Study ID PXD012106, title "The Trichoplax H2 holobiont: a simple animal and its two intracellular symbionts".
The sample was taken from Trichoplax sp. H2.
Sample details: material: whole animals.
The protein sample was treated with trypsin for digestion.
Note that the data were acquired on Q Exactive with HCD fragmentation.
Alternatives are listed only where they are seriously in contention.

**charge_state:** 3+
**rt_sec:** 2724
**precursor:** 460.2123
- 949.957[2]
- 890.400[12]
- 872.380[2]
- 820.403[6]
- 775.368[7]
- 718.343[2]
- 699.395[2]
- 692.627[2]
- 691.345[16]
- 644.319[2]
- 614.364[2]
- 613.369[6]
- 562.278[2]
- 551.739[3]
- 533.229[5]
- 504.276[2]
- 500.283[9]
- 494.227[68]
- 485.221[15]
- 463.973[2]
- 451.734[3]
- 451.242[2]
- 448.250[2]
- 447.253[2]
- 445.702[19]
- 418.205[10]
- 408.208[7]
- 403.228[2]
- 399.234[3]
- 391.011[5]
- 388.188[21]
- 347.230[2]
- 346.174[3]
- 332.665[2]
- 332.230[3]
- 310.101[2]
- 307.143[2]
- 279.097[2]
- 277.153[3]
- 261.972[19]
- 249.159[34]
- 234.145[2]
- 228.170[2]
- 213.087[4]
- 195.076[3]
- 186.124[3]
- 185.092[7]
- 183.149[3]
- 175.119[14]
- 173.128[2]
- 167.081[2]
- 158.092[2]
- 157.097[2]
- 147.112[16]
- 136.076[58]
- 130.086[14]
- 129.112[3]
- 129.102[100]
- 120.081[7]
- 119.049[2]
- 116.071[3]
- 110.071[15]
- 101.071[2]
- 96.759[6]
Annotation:
494.227  y9^2+
136.076  Y immonium
249.159  a2
388.188  y7^2+
445.702  y8^2+
485.221  y9-18^2+
175.119  y1
890.400  y8
418.205  y3
775.368  y7
185.092  DP-28 internal
533.229  y4
213.087  DP internal
277.153  b2
551.739  y10^2+
129.112  R immonium
186.124  GK internal
158.092  y1-17
872.380  y8-18
279.097  YD internal
718.343  y6
Candidates, best first:
1) LYDPN[+0.9840]GGKDNER (high)
Monoisotopic mass: 1377.6161 Da
Mass error: -0.7 ppm
Intensity explained: 50%
Cleavages seen: 8 of 11
Source protein: Glutamine synthetase (TRIADDRAFT_49883, B3RP27)
Position in protein: 269-280
Measured neutral mass: 1377.615 Da
Order not shown by the fragments: L1-Y2, G7-K8, N10-E11